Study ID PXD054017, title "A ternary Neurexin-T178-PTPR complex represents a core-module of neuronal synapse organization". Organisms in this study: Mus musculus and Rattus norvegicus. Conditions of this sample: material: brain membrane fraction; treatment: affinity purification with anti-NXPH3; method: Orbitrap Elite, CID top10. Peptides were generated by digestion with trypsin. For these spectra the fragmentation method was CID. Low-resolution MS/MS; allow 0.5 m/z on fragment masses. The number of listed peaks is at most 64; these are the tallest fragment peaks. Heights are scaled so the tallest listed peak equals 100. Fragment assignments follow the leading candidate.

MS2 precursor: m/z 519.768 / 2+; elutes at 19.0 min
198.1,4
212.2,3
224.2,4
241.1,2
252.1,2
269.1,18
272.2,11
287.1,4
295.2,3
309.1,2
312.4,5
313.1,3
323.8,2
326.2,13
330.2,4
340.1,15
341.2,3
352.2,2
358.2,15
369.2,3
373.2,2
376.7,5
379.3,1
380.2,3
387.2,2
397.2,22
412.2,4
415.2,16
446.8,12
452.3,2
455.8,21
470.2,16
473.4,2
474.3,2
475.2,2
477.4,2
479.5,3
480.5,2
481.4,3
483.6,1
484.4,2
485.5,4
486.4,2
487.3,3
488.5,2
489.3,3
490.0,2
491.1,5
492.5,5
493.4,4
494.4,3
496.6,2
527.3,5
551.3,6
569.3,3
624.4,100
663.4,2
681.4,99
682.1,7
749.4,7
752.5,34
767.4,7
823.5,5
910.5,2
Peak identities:
| m/z | ion |
|---|---|
| 198.1 | b3-H2O |
| 269.1 | b4-H2O |
| 272.2 | y2 |
| 287.1 | b4 |
| 330.2 | a5 |
| 340.1 | b5-H2O |
| 358.2 | b5 |
| 373.2 | y3 |
| 376.7 | y8^2 |
| 387.2 | a6 |
| 397.2 | b6-H2O |
| 412.2 | y9^2 |
| 415.2 | b6 |
| 446.8 | y10-H2O^2 |
| 455.8 | y10^2 |
| 470.2 | y4 |
| 527.3 | y5 |
| 551.3 | b8-H2O |
| 569.3 | b8 |
| 624.4 | y6 |
| 663.4 | y7-H2O |
| 681.4 | y7 |
| 749.4 | b10-H2O |
| 752.5 | y8 |
| 767.4 | b10 |
| 823.5 | y9 |
Peptide call: GASAAGPGPTPR
Probability: 0.99
Close rivals: none
PTMs: none
Molecular formula: C43H71N15O15
Calculated monoisotopic mass: 1037.5254 Da
Share of listed intensity explained: 79%
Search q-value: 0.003
Neutral mass: 1037.521 Da
Stretches of unproven order: G1-A2, P11-R12